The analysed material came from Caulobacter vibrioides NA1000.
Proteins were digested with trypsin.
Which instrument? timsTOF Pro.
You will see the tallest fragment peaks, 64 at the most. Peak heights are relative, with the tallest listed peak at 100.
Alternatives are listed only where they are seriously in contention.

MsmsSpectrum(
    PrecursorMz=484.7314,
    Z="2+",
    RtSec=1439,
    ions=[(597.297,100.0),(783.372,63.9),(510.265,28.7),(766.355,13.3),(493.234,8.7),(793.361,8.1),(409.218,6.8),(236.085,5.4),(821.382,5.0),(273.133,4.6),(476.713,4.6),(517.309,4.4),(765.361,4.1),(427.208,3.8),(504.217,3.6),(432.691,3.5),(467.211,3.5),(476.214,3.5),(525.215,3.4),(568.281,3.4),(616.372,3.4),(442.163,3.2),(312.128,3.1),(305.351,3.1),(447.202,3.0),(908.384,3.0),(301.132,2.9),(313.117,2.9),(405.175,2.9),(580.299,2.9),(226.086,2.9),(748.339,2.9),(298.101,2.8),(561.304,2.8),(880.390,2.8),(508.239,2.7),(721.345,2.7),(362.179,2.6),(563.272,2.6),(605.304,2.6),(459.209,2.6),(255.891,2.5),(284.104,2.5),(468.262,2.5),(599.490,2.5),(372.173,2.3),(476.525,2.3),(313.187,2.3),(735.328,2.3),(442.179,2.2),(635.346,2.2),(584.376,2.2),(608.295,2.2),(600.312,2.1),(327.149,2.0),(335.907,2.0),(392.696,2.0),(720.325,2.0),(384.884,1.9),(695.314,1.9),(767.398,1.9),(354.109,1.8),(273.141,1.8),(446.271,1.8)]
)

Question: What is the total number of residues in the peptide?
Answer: The peptide is 8 residues long.

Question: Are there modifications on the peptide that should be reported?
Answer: Nope.

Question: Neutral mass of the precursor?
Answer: The calculation (m/z − 1.00728) × 2 returns 967.448 Da.

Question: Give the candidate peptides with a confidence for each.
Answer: ANWSTSFR [firm, 99%]

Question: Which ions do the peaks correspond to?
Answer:
y3 409.22
prec-NH3++ 476.21
y4-NH3 493.23
y4 510.27
y5 597.30
y6-H2O 765.36
y6-NH3 766.36
y6 783.37
y7-NH3 880.39

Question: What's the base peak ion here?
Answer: The ion at m/z 597.297 is y5, corresponding to the last 5 residues (STSFR), charge 1+.